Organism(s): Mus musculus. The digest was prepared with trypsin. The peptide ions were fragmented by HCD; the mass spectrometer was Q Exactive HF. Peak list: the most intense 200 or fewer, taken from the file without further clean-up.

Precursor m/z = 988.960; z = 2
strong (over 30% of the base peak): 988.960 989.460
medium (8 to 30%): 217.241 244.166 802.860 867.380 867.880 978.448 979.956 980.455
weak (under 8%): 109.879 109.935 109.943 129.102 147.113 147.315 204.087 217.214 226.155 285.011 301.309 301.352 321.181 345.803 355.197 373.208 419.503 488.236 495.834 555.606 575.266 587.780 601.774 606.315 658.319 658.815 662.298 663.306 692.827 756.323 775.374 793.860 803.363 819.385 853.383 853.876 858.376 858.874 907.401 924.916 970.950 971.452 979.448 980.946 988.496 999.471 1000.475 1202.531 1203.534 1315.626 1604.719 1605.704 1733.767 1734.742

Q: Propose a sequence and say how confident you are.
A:
1) [Gln->pyro-Glu]-QVEVRMHDSHLSSDEPK | 99%

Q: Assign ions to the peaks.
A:
parent²⁺: 988.960
parent²⁺ 13C: 989.460
b15²⁺: 867.380
y2: 244.166
parent-H2O²⁺ 13C: 980.455
b8: 978.448
b14²⁺: 802.860
b15²⁺ 13C: 867.880
parent-H2O²⁺: 979.956
y9: 999.471
y3-H2O: 355.197
b14: 1604.719
b15: 1733.767
y14²⁺: 819.385
y6: 662.298
b14²⁺ 13C: 803.363
y3: 373.208
b8 13C: 979.448
b11: 1315.626
b10: 1202.531
b10²⁺: 601.774
y5: 575.266
y1-H2O: 129.102
y2-H2O: 226.155
b15-NH3²⁺: 858.874
b12-H2O²⁺: 692.827
y16-NH3²⁺: 924.916
y6 13C: 663.306
y1: 147.113
y7: 775.374
b15-H2O²⁺: 858.376
b11²⁺ 13C: 658.815
b10 13C: 1203.534
y4: 488.236
b11²⁺: 658.319
b14-H2O²⁺: 793.860
y9 13C: 1000.475
b16-NH3²⁺: 907.401

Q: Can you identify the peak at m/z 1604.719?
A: The peak at m/z 1604.719 is b14: the first 14 residues (QVEVRMHDSHLSSD), charge 1+.

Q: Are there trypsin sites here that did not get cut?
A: The peptide has 1, after R5.

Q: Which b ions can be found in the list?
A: b8, b10, b11, b14 and b15.

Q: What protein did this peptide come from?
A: Excitatory amino acid transporter 2 (Slc1a2, P43006), residues 13 to 29.